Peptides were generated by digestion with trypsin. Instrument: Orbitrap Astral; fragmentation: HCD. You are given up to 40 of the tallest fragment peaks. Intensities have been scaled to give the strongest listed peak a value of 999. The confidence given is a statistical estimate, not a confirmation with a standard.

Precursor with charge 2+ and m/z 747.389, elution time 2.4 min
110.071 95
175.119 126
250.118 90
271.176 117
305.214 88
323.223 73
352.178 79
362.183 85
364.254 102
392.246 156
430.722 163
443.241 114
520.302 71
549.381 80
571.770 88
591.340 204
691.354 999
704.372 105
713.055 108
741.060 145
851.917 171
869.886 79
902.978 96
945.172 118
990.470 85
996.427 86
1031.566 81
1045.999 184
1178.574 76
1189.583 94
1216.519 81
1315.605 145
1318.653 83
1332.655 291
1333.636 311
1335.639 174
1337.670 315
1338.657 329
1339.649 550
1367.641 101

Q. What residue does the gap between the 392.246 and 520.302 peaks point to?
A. A gap of 128.056 fits glutamine (Q), residue mass 128.059.

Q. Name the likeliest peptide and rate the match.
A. (tmtpro)-SQAPDGMQSLR, very strong, 99%

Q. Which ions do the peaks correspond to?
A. 175.119 is y1+; 271.176 is y2-NH3+; 305.214 is cleaved tag; 364.254 is a1+; 392.246 is b1+; 520.302 is b2+; 591.340 is b3+; 691.354 is y6+